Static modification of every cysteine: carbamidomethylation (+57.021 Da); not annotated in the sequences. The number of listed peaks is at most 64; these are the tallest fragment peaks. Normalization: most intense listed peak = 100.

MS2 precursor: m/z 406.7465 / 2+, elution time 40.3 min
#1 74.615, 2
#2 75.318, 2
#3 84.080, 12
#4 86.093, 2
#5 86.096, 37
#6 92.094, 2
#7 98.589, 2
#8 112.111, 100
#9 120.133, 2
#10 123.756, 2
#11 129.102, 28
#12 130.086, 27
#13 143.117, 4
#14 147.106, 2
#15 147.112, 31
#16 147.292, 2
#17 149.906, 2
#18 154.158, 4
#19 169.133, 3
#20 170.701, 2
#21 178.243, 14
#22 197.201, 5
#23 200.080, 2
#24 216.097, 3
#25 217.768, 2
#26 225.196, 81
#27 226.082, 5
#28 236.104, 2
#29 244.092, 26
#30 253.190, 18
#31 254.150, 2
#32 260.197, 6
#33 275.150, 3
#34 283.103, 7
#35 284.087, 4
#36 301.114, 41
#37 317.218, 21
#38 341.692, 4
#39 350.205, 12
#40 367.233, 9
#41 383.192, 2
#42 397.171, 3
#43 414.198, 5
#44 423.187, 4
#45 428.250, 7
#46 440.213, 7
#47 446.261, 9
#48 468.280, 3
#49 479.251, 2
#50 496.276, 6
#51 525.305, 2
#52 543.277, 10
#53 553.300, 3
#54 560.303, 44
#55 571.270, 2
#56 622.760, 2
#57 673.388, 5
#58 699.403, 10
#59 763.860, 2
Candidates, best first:
- [Delta:H(2)C(2)]-LLNEGIK | 0.80
Observed mass: 811.478 Da
Ions assigned:
| m/z | ion |
|---|---|
| 112.111 | a1 |
| 225.196 | a2 |
| 560.303 | y5 |
| 301.114 | internal-NEG |
| 86.096 | immonium L/I |
| 147.112 | y1 |
| 129.102 | y1-18 |
| 130.086 | y1-17 |
| 244.092 | internal-NE |
| 317.218 | y3 |
| 253.190 | b2 |
| 84.080 | immonium K-17 |
| 350.205 | b3-17 |
| 543.277 | y5-17 |
| 446.261 | y4 |
| 367.233 | b3 |
| 283.103 | internal-NEG-18 |
| 428.250 | y4-18 |
| 260.197 | y2 |
| 496.276 | b4 |
| 673.388 | y6 |
| 414.198 | internal-LNEG |
| 226.082 | internal-NE-18 |
| 468.280 | a4 |
| 216.097 | internal-NE-28 |
| 553.300 | b5 |
| 525.305 | a5 |
| 479.251 | b4-17 |

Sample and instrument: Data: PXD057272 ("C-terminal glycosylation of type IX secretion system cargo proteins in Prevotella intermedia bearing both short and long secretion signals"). Source species: Prevotella intermedia ATCC 25611 = DSM 20706. Experimental condition: strain: ATCC 25611; medium: brain-heart infusion and tryptic soy broth with hemin, vitamin K and cysteine; time: 24 h growth. Digestion was done with trypsin. Which instrument and fragmentation? Orbitrap Fusion Lumos and HCD.